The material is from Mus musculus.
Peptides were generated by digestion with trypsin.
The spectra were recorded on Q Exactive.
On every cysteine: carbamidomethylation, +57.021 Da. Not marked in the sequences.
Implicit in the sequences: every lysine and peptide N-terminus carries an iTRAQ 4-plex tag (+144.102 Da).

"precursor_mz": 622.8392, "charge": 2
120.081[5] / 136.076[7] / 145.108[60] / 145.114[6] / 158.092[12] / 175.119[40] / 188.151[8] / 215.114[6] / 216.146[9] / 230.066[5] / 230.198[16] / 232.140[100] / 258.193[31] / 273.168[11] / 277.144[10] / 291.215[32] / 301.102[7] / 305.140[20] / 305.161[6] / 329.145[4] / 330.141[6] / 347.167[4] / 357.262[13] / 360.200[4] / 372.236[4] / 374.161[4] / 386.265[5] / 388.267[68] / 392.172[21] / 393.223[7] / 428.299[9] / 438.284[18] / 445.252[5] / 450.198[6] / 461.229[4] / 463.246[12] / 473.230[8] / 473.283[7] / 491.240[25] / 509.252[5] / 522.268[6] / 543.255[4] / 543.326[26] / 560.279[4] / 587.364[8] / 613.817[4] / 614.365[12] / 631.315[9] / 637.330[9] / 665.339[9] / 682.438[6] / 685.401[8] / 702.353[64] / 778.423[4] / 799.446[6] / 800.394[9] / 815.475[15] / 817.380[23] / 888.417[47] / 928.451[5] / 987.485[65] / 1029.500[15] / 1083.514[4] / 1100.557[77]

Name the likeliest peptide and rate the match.
IVADAANVDGR
ID confidence: secure

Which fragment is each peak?
145.11 -> intact tag, 158.09 -> y1-NH3, 175.12 -> y1, 215.11 -> y2-NH3, 230.20 -> a1, 232.14 -> y2, 258.19 -> b1, 329.15 -> internal-NVD, 330.14 -> y3-NH3, 347.17 -> y3, 357.26 -> b2, 428.30 -> b3, 543.26 -> y5-NH3, 543.33 -> b4, 560.28 -> y5, 614.37 -> b5, 631.32 -> y6, 685.40 -> b6, 702.35 -> y7, 799.45 -> b7, 817.38 -> y8, 888.42 -> y9, 987.49 -> y10

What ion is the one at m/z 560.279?
At m/z 560.279 the ion is y5, which denotes the last 5 residues (NVDGR), charge 1+.

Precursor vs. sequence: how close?
The deviation from the calculated m/z of 622.8394 is -0.3 ppm.

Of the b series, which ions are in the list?
b1, b2, b3, b4, b5, b6 and b7.

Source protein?
von Willebrand factor A domain-containing protein 8 (Vwa8, Q8CC88), residues 876 to 886.